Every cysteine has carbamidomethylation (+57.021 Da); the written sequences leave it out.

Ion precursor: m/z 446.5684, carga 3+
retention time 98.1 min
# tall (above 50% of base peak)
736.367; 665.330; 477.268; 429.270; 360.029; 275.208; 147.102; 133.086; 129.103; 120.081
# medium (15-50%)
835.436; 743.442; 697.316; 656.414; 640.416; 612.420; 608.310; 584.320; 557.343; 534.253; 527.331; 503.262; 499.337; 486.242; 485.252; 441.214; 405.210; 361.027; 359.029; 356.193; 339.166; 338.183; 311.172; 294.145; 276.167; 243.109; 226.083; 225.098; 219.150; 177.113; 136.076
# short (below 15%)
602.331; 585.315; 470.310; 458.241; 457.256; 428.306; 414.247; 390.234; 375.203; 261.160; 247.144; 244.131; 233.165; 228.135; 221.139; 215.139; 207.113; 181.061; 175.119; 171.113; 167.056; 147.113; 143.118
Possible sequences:
  QNLFVAGMSDKK	high
Chemical formula: C58H96N16O18S; Monoisotopic mass: 1336.6809 Da; Share of listed intensity explained: 41%; Protein: Pre-mRNA-processing factor 17 (CDC40, O60508); Position in protein: 388-399; Species: Homo sapiens; Order not fixed by the main ion series: Q1-N2
Labelled peaks: 147.113 y1 +K | 275.208 y2 +K | 390.234 y3 +D | 477.268 y4 +S | 608.310 y5 +M | 665.330 y6 +G | 736.367 y7 +A | 835.436 y8 +V | 243.109 b2 +QN | 356.193 b3 +L | 503.262 b4 +F | 602.331 b5 +V | 129.103 y1-H2O | 225.098 b2-H2O | 226.083 b2-NH3 | 338.183 b3-H2O | 339.166 b3-NH3 | 485.252 b4-H2O | 584.320 b5-H2O | 228.135 int VAG | 375.203 int NLF | 120.081 F immonium

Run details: The sample material stems from Homo sapiens. Sample details: strain: HEK293T; material: cells; method: Q Exactive, data-dependent MS/MS. Proteolysis was carried out with trypsin. Tandem mass spectra were obtained by HCD.